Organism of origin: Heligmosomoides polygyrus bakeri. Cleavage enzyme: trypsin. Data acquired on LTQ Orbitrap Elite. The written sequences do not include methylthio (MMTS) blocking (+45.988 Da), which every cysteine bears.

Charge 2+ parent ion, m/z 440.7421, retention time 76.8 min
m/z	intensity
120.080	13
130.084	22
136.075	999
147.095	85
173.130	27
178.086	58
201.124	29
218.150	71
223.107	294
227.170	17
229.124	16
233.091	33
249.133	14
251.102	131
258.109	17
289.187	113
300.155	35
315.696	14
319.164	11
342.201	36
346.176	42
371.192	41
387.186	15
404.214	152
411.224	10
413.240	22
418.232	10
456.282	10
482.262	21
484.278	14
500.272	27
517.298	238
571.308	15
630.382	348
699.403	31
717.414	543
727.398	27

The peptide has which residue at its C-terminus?
Lysine, written K.

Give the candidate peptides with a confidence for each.
YSLLDAAK (very strong)

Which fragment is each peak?
130.084 -> y1-17, 136.075 -> imm(Y), 201.124 -> y2-17, 218.150 -> y2, 223.107 -> a2, 233.091 -> b2-18, 251.102 -> b2, 258.109 -> internal DAA, 289.187 -> y3, 300.155 -> internal LDA, 315.696 -> y6^2+, 342.201 -> internal LLD, 346.176 -> b3-18, 371.192 -> internal LDAA, 387.186 -> y4-17, 404.214 -> y4, 413.240 -> internal LLDA, 500.272 -> y5-17, 517.298 -> y5, 630.382 -> y6, 699.403 -> y7-18, 717.414 -> y7

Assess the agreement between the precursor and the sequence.
The deviation from the calculated m/z of 440.7424 is -0.6 ppm.

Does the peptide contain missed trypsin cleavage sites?
Missed sites: 0.

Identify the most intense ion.
For m/z 136.075, the assignment is imm(Y): the immonium ion of tyrosine.

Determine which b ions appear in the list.
b2.